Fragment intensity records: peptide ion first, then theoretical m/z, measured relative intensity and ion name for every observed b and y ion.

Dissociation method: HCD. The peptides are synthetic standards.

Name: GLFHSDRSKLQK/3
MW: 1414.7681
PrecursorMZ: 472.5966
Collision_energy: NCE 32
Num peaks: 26
147.113 22 y1
171.113 20 b2
275.171 7 y2
318.181 2 b3
380.245 7 y6(2+)
388.255 6 y3
407.204 2 b7(2+)
437.759 3 y7(2+)
450.720 2 b8(2+)
455.240 6 b4
481.275 44 y8(2+)
514.767 9 b9(2+)
516.350 1 y4
542.272 7 b5
549.804 100 y9(2+)
571.309 5 b10(2+)
603.382 2 y5
623.339 95 y10(2+)
635.339 8 b11(2+)
657.299 2 b6
679.881 1 y11(2+)
759.484 4 y6
874.510 3 y7
961.543 20 y8
1028.527 2 b9
1141.611 1 b10

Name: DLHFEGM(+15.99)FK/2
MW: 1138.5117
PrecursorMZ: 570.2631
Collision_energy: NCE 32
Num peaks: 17
147.113 20 y1
229.118 3 b2
294.181 18 y2
350.158 1 b6(2+)
366.177 59 b3
441.217 3 y3
456.208 100 y7(2+)
498.238 14 y4
512.750 10 y8(2+)
513.246 14 b4
627.281 22 y5
642.288 8 b5
699.310 12 b6
774.349 57 y6
846.345 9 b7
911.408 10 y7
993.413 2 b8

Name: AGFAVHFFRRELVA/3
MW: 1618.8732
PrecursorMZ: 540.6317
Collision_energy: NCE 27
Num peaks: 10
129.066 6 b2
276.134 14 b3
347.171 7 b4
519.298 9 y8(2+)
587.828 31 y9(2+)
637.362 51 y10(2+)
672.880 100 y11(2+)
746.415 44 y12(2+)
765.920 3 b13(2+)
774.925 65 y13(2+)

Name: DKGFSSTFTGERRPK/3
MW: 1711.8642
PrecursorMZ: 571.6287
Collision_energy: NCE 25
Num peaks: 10
147.113 2 y1
244.129 13 b2
278.688 1 y4(2+)
301.151 3 b3
448.219 3 b4
546.301 1 y9(2+)
589.817 3 y10(2+)
633.333 21 y11(2+)
706.868 12 y12(2+)
735.378 100 y13(2+)

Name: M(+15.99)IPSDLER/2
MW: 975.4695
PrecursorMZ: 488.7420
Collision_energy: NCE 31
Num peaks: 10
175.119 5 y1
261.127 7 b2
304.162 1 y2
358.180 1 b3
358.682 15 y6(2+)
417.246 8 y3
532.273 3 y4
619.305 7 y5
716.357 100 y6
829.441 1 y7

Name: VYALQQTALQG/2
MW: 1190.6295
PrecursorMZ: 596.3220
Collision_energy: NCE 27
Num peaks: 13
204.098 100 y2
263.139 47 b2
317.182 26 y3
334.176 53 b3
447.260 14 b4
489.267 10 y5
575.319 18 b5
617.325 10 y6
703.377 17 b6
745.384 9 y7
804.425 22 b7
875.462 100 b8
988.546 27 b9

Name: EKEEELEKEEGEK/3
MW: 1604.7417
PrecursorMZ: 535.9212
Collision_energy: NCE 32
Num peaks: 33
147.113 32 y1
258.145 9 b2
276.155 3 y2
323.140 1 b5(2+)
333.177 23 y3
360.182 19 y6(2+)
379.682 1 b6(2+)
387.187 8 b3
424.703 8 y7(2+)
444.203 8 b7(2+)
462.219 20 y4
481.245 27 y8(2+)
508.251 1 b8(2+)
516.230 4 b4
545.767 23 y9(2+)
572.772 2 b9(2+)
591.262 46 y5
610.288 29 y10(2+)
637.293 1 b10(2+)
645.273 5 b5
665.804 59 b11(2+)
674.809 100 y11(2+)
719.357 37 y6
730.325 9 b12(2+)
738.857 9 y12(2+)
758.357 6 b6
848.400 22 y7
887.399 5 b7
961.484 7 y8
1015.494 1 b8
1090.526 5 y9
1144.537 1 b9
1219.569 1 y10

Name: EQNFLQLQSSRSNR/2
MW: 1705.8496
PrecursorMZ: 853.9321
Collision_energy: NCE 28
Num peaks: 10
175.119 40 y1
258.108 7 b2
372.151 10 b3
376.194 13 y3
519.220 8 b4
594.826 6 y10(2+)
668.360 8 y11(2+)
725.381 9 y12(2+)
789.411 100 y13(2+)
1532.745 13 b13

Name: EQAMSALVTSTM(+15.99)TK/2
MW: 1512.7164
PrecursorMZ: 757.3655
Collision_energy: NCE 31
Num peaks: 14
147.113 54 y1
248.160 47 y2
258.108 57 b2
329.146 62 b3
395.196 17 y3
496.244 17 y4
583.276 48 y5
684.323 100 y6
783.392 84 y7
896.476 64 y8
967.513 44 y9
1054.545 81 y10
1185.585 47 y11
1256.622 41 y12

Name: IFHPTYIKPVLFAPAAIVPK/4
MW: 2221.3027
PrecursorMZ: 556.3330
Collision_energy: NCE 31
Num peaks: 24
147.113 6 y1
244.166 59 y2
261.160 5 b2
343.234 12 y3
348.226 100 y7(2+)
383.745 4 y8(2+)
398.219 49 b3
456.318 6 y4
457.279 6 y9(2+)
500.784 1 b8(2+)
527.355 22 y5
596.319 4 b5
598.392 27 y6
598.845 8 b10(2+)
655.387 27 b11(2+)
695.445 54 y7
728.921 17 b12(2+)
759.382 9 b6
764.440 12 b13(2+)
766.482 5 y8
848.485 1 b15(2+)
872.466 20 b7
913.551 4 y9
1000.561 8 b8

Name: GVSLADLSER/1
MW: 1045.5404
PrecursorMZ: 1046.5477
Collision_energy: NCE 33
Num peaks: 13
175.119 39 y1
244.129 5 b3
304.162 4 y2
357.213 3 b4
391.194 7 y3
428.250 2 b5
504.278 100 y4
543.277 7 b6
619.305 5 y5
656.361 5 b7
690.342 2 y6
803.426 3 y7
890.458 2 y8